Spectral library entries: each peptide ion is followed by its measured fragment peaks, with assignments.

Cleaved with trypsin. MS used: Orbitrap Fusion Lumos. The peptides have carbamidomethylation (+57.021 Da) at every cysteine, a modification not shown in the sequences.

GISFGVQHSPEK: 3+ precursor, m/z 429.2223
<peaks>
120.0805  128 <immonium F>
129.1020  222 <y1-H2O>
130.0862  102 <y1-NH3>
136.0758  51
143.1178  562 <a2>
147.1127  226 <y1>
167.0558  128
171.1129  97 <b2>
199.1805  693
207.1129  504
225.0986  39
227.1030  35
227.1757  122
232.1154  36
235.1078  98
240.0981  64
241.0819  37
242.1500  98
244.1297  55
258.1087  175
258.1443  50 <b3>
261.1559  72
262.1400  300
292.1295  111 <internal-SFG>
326.1717  34
341.0195  57
353.1790  67
359.0289  999
371.1926  223
373.2086  201 <y3>
375.2242  285
407.2289  46
408.2318  70
451.2295  71
457.2293  37 <b9^2>
460.2408  172 <y4>
461.2180  59
468.2098  130
484.2767  34
486.2481  125
504.2669  271
509.2480  155
538.3353  75
579.2844  105 <y5-H2O>
580.2802  55
596.3050  46
597.2991  152 <y5>
614.3150  418
615.2988  671
632.3254  660
656.3206  50
690.3244  35
707.3472  191 <y6-H2O>
708.3351  124 <y6-NH3>
710.3708  68
725.3572  107 <y6>
735.3419  55
745.4094  754
824.4286  45 <y7>
857.4658  38
863.4384  102 <y8-H2O>
881.4474  467 <y8>
1028.5151  71 <y9>
1115.5498  59 <y10>
</peaks>
Confidence: 0.99

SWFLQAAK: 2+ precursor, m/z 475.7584
<peaks>
101.0663  71
110.0712  30
115.0501  202
120.0808  160 <immonium F>
129.0659  22
129.1021  136 <y1-H2O>
130.0862  60 <y1-NH3>
132.0806  303
136.0756  70
147.1128  152 <y1>
159.0917  178 <immonium W>
169.1336  32
170.0599  114
173.1284  38
175.1192  54
187.0866  436
200.1030  68 <internal-QA>
200.1391  23 <y2-H2O>
201.1236  73 <y2-NH3>
213.0864  26
215.1394  29
218.1499  107 <y2>
229.0975  42
233.1648  104 <internal-FL-CO>
234.1273  25
242.1500  73 <internal-LQ>
246.1240  934 <a2>
259.1223  68
260.1965  31
261.1600  80 <internal-FL>
271.1404  62 <internal-QAA>
274.1188  421 <b2>
289.1344  54
289.1875  241 <y3>
290.1495  33
304.1627  34
306.1605  55
313.1874  91 <internal-LQA>
317.1281  31
341.1827  51
365.1760  40
384.2244  29 <internal-LQAA>
389.2186  239 <internal-FLQ>
398.2763  26
399.2349  75 <y4-H2O>
400.2198  137 <y4-NH3>
403.2325  30
415.2320  22
417.2458  186 <y4>
421.1879  26 <b3>
432.2766  30
433.2641  39
460.2560  140 <internal-FLQA>
503.2975  26
519.3147  38
530.3317  246 <y5>
531.3240  55
618.3784  73
635.3566  31
636.3553  80
660.3716  31 <y6-NH3>
677.4001  999 <y6>
765.4502  70
846.4521  83 <y7-NH3>
</peaks>
Confidence: 0.99

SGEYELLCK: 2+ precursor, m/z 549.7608
<peaks>
110.0685  324
120.0805  317
127.0863  110
129.1020  610 <y1-H2O>
130.0859  168 <y1-NH3>
136.0754  734 <immonium Y>
143.1175  714
145.0605  268 <b2>
147.1126  351 <y1>
155.0808  160
169.1336  159
171.1128  141
175.1188  368
178.2681  248
185.1649  226
187.1071  165
197.1287  122
201.1236  280
212.1027  212
214.1542  193
229.1186  182
235.1443  118
237.1234  999
242.1500  290
247.1076  147
255.1458  262
265.1185  316
274.1027  184 <b3>
286.6512  123
293.1122  186
307.1432  472 <y2>
333.0866  100
338.0724  104
352.1969  162
369.2243  219
372.2221  131
401.2843  142
420.2256  289 <y3>
443.7132  109
477.1812  150
482.3075  255
484.3265  225
531.3210  527
533.3135  266 <y4>
541.2578  302
578.7887  249
621.7253  97
662.3492  402 <y5>
686.3438  192
718.3754  135
757.3613  285
758.3745  136
768.3944  181
807.3754  289
825.4219  596 <y6>
833.4111  225
856.4387  509
885.4575  199
927.4713  409
929.4412  144
945.4722  157
970.4260  389
978.5103  352
1099.5239  965
</peaks>
Confidence: 0.99

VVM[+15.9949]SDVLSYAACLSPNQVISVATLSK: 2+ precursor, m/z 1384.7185
<peaks>
175.1192  21
212.1030  15
234.1447  20 <y2>
235.0746  31
247.1113  26
340.1615  51 <internal-PNQ>
346.1783  60 <b3>
347.2268  22 <y3>
350.1013  54 <internal-M[+15.9949]SD>
398.1680  16
415.2115  16
421.1697  22
427.1937  19 <internal-SPNQ>
439.2300  59 <internal-PNQV>
448.2767  32 <y4>
449.1692  97 <internal-VM[+15.9949]SD>
477.2409  14
507.6694  13
519.3129  61 <y5>
520.2410  15 <a5>
526.2597  26
530.2266  41 <b5-H2O>
535.2842  19
548.2366  132 <b5>
549.2488  14
552.3112  37 <internal-PNQVI>
562.2524  44
607.3158  21
617.2544  21
618.3788  26 <y6>
639.3503  31
647.3044  64 <b6>
648.2953  17
661.3210  30
705.4103  120 <y7>
716.3313  22
720.3958  28 <y14-NH3^2>
733.3287  15
760.3854  29 <b7>
780.3090  17
818.4918  52 <y8>
829.4054  19 <b8-H2O>
835.3662  14
896.4868  16
904.4333  20
906.4407  21
964.4873  17
983.4772  18
992.4717  20 <b9-H2O>
1063.4928  27 <b10-H2O>
1192.5420  18
1256.7085  167 <y12>
1343.7529  64 <y13>
1344.7368  36
1363.1284  27
1456.8472  23 <y14>
1616.8510  53 <y15>
1687.8889  42 <y16>
1688.9316  24
1758.9331  65 <y17>
1920.9911  22
2524.2109  56
2750.2598  267
2767.2988  999
</peaks>
Confidence: 0.99

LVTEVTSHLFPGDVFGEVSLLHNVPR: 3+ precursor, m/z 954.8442
<peaks>
178.2673  29
185.1644  64 <a2>
201.1236  27
213.1591  61 <b2>
227.1026  29
228.1333  27
240.0970  31
255.1444  28 <y2-NH3>
258.1080  38
270.1088  58 <internal-PGD>
272.1714  52 <y2>
316.0960  32
317.2176  34
371.2374  33 <y3>
374.1722  34
418.2643  138
485.2798  54 <y4>
517.3341  81
544.2875  33
587.7791  38
588.2697  41
595.2968  33
601.7776  36
622.3405  115 <y5>
630.4155  109
643.3157  40
666.3213  44
735.4213  83 <y6>
743.4994  37
758.3443  106
768.3868  37
811.3639  37
829.3818  200
848.5066  45 <y7>
849.4310  37 <b8-H2O>
867.4482  38 <b8>
872.5450  45
915.4509  47
935.5386  232 <y8>
980.5345  105 <b9>
1000.5946  39
1034.6056  105 <y9>
1039.4771  28
1055.4778  240
1127.6046  111 <b10>
1129.6455  101
1130.6331  39
1174.5498  47
1184.5364  47
1202.5415  171
1220.6611  227 <y11>
1228.7202  36
1301.6184  46
1315.7458  32
1317.7976  32
1367.7473  78 <y12>
1368.7283  34
1396.6978  113 <b13>
1416.6357  43
1564.7676  33
1639.8481  32
1735.8936  89 <y16>
1881.9512  37
1907.9613  999
</peaks>
Confidence: 0.99

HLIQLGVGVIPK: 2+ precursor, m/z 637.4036
<peaks>
120.0804  114
129.1022  203 <y1-H2O>
136.0757  176
147.1125  171 <y1>
157.1331  62
175.1189  132
183.1491  96 <internal-IP-CO>
211.1441  56 <internal-IP>
223.1555  482 <a2>
226.1187  87
226.1552  186 <y2-H2O>
235.1447  111
242.1500  59 <internal-IQ>
244.1656  999 <y2>
251.1504  577 <b2>
313.1872  70 <internal-GVGV>
346.2248  270 <b3-H2O>
357.2505  97 <y3>
364.2352  157 <b3>
426.2724  82
492.2944  192 <b4>
507.2359  152
537.3053  71
543.2892  61
554.3328  71
576.3105  55
605.3793  173 <b5>
622.2639  104
649.4050  64
662.4009  271 <b6>
667.4155  141
669.4270  96 <y7>
729.3770  62
732.3792  85
733.4771  53 <a7>
735.3485  87
746.4553  86
761.4679  256 <b7>
780.4969  78
782.3529  106
782.5143  79 <y8>
794.3960  92
806.3833  181
818.4910  663 <b8>
845.4721  54
854.3370  219
889.5653  142 <a9>
899.5444  54 <b9-H2O>
910.5735  66 <y9>
917.5602  625 <b9>
935.4285  250
939.4996  61
956.4843  55
973.5309  70
1002.6498  60 <a10>
1010.4709  134
1023.6608  308 <y10>
1030.6436  257 <b10>
1045.4835  98
1046.4622  79
1063.4893  165
1136.7493  55 <y11>
1160.5461  132
1273.6079  284
</peaks>
Confidence: 0.99